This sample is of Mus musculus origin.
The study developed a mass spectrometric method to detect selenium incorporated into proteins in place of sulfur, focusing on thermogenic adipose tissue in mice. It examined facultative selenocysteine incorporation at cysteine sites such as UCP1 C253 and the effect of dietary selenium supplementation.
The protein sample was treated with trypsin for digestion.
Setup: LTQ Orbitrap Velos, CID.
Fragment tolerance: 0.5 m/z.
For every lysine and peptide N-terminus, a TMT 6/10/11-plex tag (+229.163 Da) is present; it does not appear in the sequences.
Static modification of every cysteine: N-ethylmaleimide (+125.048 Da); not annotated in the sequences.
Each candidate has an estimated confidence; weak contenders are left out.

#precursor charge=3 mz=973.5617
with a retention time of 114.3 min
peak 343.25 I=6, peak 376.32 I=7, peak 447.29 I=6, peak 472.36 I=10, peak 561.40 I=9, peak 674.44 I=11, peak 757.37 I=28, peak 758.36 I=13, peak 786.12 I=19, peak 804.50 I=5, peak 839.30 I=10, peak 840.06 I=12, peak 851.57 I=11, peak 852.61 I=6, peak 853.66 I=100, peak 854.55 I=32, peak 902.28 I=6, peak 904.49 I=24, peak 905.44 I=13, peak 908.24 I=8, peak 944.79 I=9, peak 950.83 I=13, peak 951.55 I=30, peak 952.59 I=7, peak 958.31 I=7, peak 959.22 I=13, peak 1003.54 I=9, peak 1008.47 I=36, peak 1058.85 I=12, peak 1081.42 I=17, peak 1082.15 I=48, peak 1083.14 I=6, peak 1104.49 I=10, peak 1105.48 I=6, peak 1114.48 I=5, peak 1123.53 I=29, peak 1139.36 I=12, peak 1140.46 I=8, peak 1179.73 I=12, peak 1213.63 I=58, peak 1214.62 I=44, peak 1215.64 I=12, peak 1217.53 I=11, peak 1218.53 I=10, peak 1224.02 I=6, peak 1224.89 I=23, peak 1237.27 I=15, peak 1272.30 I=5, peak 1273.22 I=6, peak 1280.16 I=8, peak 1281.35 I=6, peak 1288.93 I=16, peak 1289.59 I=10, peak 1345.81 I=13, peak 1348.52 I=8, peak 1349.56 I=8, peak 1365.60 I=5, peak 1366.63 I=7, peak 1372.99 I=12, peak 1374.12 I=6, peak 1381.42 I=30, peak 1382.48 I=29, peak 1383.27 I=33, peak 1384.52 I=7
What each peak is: 376.32 = y1, 447.29 = y2, 561.40 = y3, 674.44 = y4, 904.49 = y6, 1003.54 = y7, 1213.63 = y9, 786.12 = y10 2+, 851.57 = y11 2+, 908.24 = y12 2+, 1081.42 = y15 2+, 1139.36 = y16 2+, 1224.02 = y18 2+, 1288.93 = y19 2+, 343.25 = b1, 472.36 = b2, 757.37 = b5, 1104.49 = b8, 1217.53 = b9, 1348.52 = b10, 853.66 = b11 2+, 902.28 = b12 2+, 1008.47 = b14 2+, 1058.85 = b15 2+, 1123.53 = b16 2+, 1179.73 = b17 2+, 1272.30 = b19 2+, 758.36 = b5 isotope, 905.44 = y6 isotope, 1105.48 = b8 isotope, 1214.62 = y9 isotope, 1349.56 = b10 isotope
Candidate sequences:
1. IEGLDSEMIMKPLVTEINAK (0.99)
PTMs: only the fixed ones
Calculated mass: 2917.6477 Da
Error: +5.3 ppm
Bond coverage: 16 of 19
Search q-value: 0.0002
Measured neutral mass: 2917.663 Da
Order taken from the database: G3-L4, S6-M8